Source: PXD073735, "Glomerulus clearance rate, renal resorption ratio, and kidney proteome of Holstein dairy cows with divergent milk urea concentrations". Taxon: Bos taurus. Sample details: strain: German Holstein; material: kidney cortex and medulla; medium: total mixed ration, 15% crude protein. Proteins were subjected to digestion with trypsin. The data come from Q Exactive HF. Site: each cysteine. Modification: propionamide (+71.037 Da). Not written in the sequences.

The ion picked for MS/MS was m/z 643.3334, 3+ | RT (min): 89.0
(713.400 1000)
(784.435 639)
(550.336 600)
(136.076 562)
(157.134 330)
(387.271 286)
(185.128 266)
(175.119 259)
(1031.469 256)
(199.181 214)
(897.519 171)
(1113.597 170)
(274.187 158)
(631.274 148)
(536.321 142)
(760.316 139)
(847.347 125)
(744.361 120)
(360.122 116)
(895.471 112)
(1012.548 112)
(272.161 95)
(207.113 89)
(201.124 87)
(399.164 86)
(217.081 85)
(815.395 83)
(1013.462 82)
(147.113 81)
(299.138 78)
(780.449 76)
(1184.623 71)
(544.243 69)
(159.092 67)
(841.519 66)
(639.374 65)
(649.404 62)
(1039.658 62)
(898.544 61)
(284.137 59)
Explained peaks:
175.12  y1 +R
274.19  y2 +V
387.27  y3 +L
550.34  y4 +Y
713.40  y5 +Y
784.44  y6 +A
897.52  y7 +L
1012.55  y8 +D
1113.60  y9 +T
1184.62  y10 +A
185.13  b2 +AL
272.16  b3 +S
631.27  b6 +PDM(ox)
744.36  b7 +L
815.40  b8 +A
1031.47  b10 +TD
1013.46  b10-H2O
157.13  a2
201.12  internal LS
217.08  internal TD
360.12  internal PDM(ox)
544.24  internal PDM(ox)LA
136.08  imm. Y
Candidate peptides:
1) ALSPDM(ox)LATDLAYYLVR: 99%
PTMs: oxidation on M6
Molecular formula: C87H138N20O27S
Error: +1.2 ppm
Bond coverage: 13 of 16
Protein: Argininosuccinate lyase (ASL, Q3SZJ0)
Protein's organism: Bos taurus
Neutral mass: 1926.978 Da